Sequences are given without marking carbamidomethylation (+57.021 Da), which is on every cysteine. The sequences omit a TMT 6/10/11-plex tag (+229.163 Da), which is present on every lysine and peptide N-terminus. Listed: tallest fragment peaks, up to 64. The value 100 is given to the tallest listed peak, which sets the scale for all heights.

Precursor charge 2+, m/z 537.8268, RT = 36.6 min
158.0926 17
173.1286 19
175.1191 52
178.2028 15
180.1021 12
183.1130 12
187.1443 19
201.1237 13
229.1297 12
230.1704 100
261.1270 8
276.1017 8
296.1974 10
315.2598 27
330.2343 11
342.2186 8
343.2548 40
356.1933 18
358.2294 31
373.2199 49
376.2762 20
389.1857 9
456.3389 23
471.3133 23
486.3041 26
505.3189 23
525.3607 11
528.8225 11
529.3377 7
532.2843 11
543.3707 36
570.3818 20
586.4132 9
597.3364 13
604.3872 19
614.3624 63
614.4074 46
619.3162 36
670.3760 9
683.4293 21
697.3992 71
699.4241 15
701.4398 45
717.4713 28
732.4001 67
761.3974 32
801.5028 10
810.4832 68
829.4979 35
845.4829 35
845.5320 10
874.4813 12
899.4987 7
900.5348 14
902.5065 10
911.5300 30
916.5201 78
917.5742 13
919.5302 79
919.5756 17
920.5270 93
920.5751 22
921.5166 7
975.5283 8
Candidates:
  LLSASQAR [0.99]
Mods: only the fixed ones
Error: -0.5 ppm
Explained intensity: 36%
Cleavages seen: 7 of 7
Protein's organism: Mus musculus
Neutral mass: 1073.639 Da
Specificity: one end was not made by the enzyme
Residues whose order the peaks leave open: none
Matched peaks: y1-NH3 (158.0926), y1 (175.1191), y2-NH3 (229.1297), intact tag (230.1704), a1 (315.2598), b1 (343.2548), b2 (456.3389), b3-H2O (525.3607), precursor-H2O++ (528.8225), y5 (532.2843), b3 (543.3707), a4 (586.4132), b4 (614.4074), y6 (619.3162), b5-H2O (683.4293), b5 (701.4398), y7 (732.4001), a6 (801.5028), b6 (829.4979), b7 (900.5348)

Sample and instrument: Sample origin: Mus musculus. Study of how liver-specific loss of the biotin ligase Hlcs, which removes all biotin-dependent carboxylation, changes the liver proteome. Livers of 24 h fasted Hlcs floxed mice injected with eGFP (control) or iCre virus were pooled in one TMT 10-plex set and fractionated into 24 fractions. Recorded for this sample: run type: fraction series; material: liver; genotype: Hlcs floxed; time: 24 h fasted; tmt mix: eGFP-injected control and iCre-injected Hlcs liver knockout; fraction: 6. Protease: trypsin. Run on Orbitrap Fusion Lumos, fragmented with HCD.